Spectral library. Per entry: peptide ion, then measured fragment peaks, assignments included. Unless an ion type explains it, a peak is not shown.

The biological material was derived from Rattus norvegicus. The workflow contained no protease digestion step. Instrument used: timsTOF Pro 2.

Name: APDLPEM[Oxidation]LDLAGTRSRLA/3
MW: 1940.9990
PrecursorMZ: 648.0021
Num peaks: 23
284.119 91 b3
326.167 30 internal PDL
369.204 75 a4
397.200 95 b4
530.286 19 y10^2
586.837 34 y11^2
660.345 36 y12^2
743.398 26 y7-NH3
814.442 49 y8-NH3
878.944 11 y16-NH3^2
935.981 39 y17^2
936.495 13 y17^2 iso1
944.556 69 y9
1448.737 31 y13
1481.797 544 y14-CH4SO
1527.780 36 y14-H2O
1545.792 999 y14
1594.868 73 y15-CH4SO
1658.863 188 y15
1709.899 74 y16-CH4SO
1773.910 257 y16
1870.946 380 y17
1942.005 674 parent
How sure: 99%

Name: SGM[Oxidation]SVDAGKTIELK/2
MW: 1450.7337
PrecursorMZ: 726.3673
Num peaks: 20
260.197 15 y2
389.235 14 y3
460.176 16 b5-H2O
588.275 12 b12-NH3^2
593.210 21 b6
603.364 20 y5
682.852 26 y13^2
731.466 17 y6
788.478 35 y7
859.521 31 y8
974.548 146 y9
1063.493 23 b11
1073.598 42 y10
1128.545 14 b12-CH4SO
1142.622 42 y11-H2O
1160.644 36 y11
1192.539 34 b12
1241.631 13 b13-CH4SO
1307.680 51 y12
1451.728 999 parent
How sure: 99%